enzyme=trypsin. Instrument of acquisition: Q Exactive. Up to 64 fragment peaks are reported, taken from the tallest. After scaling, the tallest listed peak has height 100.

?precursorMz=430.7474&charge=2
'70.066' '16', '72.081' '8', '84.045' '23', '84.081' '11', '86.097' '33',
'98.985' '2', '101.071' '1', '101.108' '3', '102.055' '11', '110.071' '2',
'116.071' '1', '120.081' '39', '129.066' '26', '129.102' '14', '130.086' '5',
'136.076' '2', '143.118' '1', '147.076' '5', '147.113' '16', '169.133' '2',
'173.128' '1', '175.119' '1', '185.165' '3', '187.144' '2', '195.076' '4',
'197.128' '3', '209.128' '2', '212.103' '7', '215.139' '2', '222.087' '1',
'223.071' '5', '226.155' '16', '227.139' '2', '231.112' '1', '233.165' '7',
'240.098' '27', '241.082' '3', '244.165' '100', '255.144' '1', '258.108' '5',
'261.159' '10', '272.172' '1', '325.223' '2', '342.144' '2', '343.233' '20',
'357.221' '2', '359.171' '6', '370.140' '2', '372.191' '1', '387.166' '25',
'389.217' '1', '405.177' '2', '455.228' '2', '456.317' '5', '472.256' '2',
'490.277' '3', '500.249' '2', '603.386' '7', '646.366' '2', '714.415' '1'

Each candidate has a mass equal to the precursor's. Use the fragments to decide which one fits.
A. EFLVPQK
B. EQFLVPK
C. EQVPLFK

Select B (EQFLVPK).

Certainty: 0.99
Fragment ions:
mz,ion
244.17,y(2)
120.08,imm. F
86.10,imm. L/I
240.10,b(2)-18
387.17,b(3)-18
84.05,imm. E-18
343.23,y(3)
147.11,y(1)
226.16,y(2)-18
70.07,imm. P
129.10,y(1)-18
84.08,imm. K-17
102.06,a(1)
261.16,internal FL
72.08,imm. V
603.39,y(5)
233.17,internal FL-28
130.09,y(1)-17
258.11,b(2)
456.32,y(4)
197.13,internal VP
241.08,b(2)-17
101.11,imm. K
405.18,b(3)
169.13,internal VP-28
325.22,y(3)-18
500.25,b(4)-18
227.14,y(2)-17
101.07,imm. Q
389.22,internal QFL
714.42,y(6)-17